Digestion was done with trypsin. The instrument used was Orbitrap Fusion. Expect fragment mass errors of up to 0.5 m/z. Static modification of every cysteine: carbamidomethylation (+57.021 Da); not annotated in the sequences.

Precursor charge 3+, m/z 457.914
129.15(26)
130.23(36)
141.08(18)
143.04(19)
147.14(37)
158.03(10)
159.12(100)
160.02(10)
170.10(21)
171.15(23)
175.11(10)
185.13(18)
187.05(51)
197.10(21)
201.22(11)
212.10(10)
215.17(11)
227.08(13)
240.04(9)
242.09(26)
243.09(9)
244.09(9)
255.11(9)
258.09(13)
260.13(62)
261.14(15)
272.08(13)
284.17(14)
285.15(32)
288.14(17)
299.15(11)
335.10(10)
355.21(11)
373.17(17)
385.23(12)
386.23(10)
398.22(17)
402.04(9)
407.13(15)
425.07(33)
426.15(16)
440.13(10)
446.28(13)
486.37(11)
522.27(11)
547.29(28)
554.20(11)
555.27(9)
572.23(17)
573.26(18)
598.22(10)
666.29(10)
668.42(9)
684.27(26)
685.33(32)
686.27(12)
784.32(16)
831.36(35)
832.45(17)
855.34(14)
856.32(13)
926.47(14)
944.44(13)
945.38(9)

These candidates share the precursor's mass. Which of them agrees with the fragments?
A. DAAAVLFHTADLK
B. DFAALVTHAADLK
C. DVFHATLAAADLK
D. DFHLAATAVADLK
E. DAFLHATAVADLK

A = DAAAVLFHTADLK. Matched b and y ion counts: 12 for A, 7 for B, 10 for C, 7 for D and 6 for E.

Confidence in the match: very high, 99%
Ion assignments:
147.14  y1
159.12  a2
187.05  b2
240.04  b3-H2O
258.09  b3
260.13  y2
446.28  y4
522.27  y9++
547.29  y5
684.27  y6
831.36  y7
832.45  y7 iso1
926.47  b9
944.44  y8
945.38  y8 iso1